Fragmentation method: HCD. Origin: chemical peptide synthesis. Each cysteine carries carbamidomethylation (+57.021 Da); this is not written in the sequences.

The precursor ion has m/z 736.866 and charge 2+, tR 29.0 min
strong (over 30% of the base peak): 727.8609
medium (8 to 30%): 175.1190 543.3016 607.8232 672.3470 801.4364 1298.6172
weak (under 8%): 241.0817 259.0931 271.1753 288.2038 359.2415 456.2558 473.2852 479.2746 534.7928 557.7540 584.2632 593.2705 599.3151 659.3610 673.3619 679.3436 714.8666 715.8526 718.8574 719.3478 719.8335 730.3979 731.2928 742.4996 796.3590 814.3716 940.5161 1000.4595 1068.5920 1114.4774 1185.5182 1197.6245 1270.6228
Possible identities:
1. EEEQRAAWNALR, 0.99
Theoretical neutral mass: 1471.7168 Da
Stretches of unproven order: none
Annotated peaks: 175.1190: y1; 241.0817: b2-H2O; 259.0931: b2; 271.1753: y2-NH3; 288.2038: y2; 359.2415: y3; 456.2558: y4-NH3; 473.2852: y4; 479.2746: y8^2; 534.7928: y9-NH3^2; 543.3016: y9^2; 557.7540: b9^2; 584.2632: b10-H2O^2; 593.2705: b10^2; 599.3151: y10-NH3^2; 607.8232: y10^2; 659.3610: y5; 672.3470: y11^2; 727.8609: precursor-H2O^2; 730.3979: y6; 796.3590: b7-H2O; 801.4364: y7; 814.3716: b7; 940.5161: y8-NH3; 1000.4595: b8; 1185.5182: b10; 1197.6245: y10-NH3; 1270.6228: a11; 1298.6172: b11